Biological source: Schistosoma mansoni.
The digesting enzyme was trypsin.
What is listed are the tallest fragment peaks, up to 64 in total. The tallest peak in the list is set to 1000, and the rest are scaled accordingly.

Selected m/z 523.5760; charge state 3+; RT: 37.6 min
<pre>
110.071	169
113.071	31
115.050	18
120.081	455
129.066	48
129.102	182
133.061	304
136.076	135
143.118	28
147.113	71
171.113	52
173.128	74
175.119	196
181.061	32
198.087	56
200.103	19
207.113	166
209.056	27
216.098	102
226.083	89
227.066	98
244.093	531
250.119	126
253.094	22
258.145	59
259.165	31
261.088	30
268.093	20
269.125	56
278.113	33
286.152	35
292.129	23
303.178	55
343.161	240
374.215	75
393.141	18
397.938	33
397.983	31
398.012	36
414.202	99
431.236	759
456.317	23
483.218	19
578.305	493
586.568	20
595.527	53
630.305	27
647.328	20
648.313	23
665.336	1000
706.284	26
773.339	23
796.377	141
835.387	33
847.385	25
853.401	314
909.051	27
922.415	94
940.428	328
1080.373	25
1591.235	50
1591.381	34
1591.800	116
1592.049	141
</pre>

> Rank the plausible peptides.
{"DQVASQSGMSFGAQR": "confident, 99%"}

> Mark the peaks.
665.336 y6, 431.236 y4, 244.093 b2, 578.305 y5, 120.081 imm F, 940.428 y9, 853.401 y8, 343.161 b3, 175.119 y1, 796.377 y7, 216.098 a2, 414.202 b4, 227.066 b2-NH3, 922.415 y9-H2O, 226.083 b2-H2O, 374.215 y3, 258.145 int(VAS), 303.178 y2, 171.113 int(VA), 129.066 int(GA), 286.152 y2-NH3, 835.387 y8-H2O, 143.118 int(VA-CO), 292.129 int(SFG), 648.313 y6-NH3, 773.339 b8, 647.328 y6-H2O, 200.103 int(AQ), 483.218 b5-H2O

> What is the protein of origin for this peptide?
Calponin (G4LUS0), residues 341 to 355 (other genes whose proteins hold it: 1).